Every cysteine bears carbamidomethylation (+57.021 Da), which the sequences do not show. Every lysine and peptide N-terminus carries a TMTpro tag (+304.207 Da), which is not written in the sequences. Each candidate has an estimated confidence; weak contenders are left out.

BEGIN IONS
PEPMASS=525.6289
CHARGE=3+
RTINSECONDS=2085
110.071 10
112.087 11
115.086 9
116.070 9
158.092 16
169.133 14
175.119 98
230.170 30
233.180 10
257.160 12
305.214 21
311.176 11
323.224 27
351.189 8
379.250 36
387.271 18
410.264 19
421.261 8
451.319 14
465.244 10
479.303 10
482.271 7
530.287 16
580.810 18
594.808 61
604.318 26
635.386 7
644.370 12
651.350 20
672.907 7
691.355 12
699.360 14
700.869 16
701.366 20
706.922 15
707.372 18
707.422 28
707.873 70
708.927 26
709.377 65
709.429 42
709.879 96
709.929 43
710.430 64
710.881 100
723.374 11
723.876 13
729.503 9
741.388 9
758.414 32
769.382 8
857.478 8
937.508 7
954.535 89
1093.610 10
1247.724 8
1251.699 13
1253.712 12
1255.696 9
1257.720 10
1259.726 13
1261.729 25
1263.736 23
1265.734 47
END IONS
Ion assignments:
175.119  y1+
387.271  y3+
644.370  y5+
758.414  y6+
857.478  y7+
954.535  y8+
465.244  b1+
311.176  b2++
530.287  b6++
594.808  b7++
651.350  b8++
158.092  y1-NH3+
257.160  y2-NH3+
741.388  y6-NH3+
937.508  y8-NH3+
1093.610  y9-NH3+
604.318  b2-NH3+
701.366  b3-NH3+
351.189  b3-NH3++
112.087  imm. R-NH3
305.214  cleaved tag
Candidates, best first:
1. CRPVNQEIVR [99%]
Chemical formula: C60[13C]7H116N20[15N]2O19S
Theoretical neutral mass: 1573.8683 Da
Precursor mass error: -2.2 ppm
Share of listed intensity explained: 33%
Bond coverage: 9 of 9
Protein's organism: Homo sapiens

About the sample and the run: Sample organism: Homo sapiens. Protease used: trypsin. These are HCD spectra acquired on Orbitrap Exploris 480.